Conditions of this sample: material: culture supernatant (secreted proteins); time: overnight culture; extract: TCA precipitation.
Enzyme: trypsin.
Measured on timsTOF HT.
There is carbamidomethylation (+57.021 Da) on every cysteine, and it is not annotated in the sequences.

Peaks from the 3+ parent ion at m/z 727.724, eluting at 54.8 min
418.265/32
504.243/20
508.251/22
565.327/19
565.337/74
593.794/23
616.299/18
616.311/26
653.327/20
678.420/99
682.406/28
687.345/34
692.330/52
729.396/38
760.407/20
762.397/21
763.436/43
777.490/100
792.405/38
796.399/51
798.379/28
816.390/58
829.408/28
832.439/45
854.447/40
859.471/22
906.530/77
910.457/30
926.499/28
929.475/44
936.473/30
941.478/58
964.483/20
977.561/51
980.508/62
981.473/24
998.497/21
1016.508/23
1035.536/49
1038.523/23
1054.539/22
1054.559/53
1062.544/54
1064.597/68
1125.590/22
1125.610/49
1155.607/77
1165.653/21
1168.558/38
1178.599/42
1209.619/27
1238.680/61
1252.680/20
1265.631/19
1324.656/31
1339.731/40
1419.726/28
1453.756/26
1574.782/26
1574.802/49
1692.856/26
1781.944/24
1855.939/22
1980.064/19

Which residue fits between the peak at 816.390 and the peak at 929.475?
The residue matching the gap of 113.085 is leucine or isoleucine (L/I), residue mass 113.084.

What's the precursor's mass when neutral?
First m/z − 1.00728, then × 3: 2180.150 Da.

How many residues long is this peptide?
20 amino acid residues.

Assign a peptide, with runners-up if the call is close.
- EAPKFDQLSTSAEVLFTGIK (very strong, 99%)

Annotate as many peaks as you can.
y4: 418.265
int(FDQL): 504.243
y5: 565.337
b11-H2O(2+): 593.794
int(PKFDQ): 616.311
y6: 678.420
int(PKFDQL): 729.396
y7: 777.490
b7-H2O: 798.379
b7: 816.390
y8: 906.530
b8: 929.475
y9: 977.561
b9-H2O: 998.497
b9: 1016.508
y10: 1064.597
y11: 1165.653
y12: 1252.680
Probable second peptide in the scan: DALTQYKLEFNL (2+, m/z 727.88): b6 692.330, y6 763.436, y7 926.499, y8 1054.559, b9 1062.544, y9 1155.607, b10 1209.619, y11 1339.731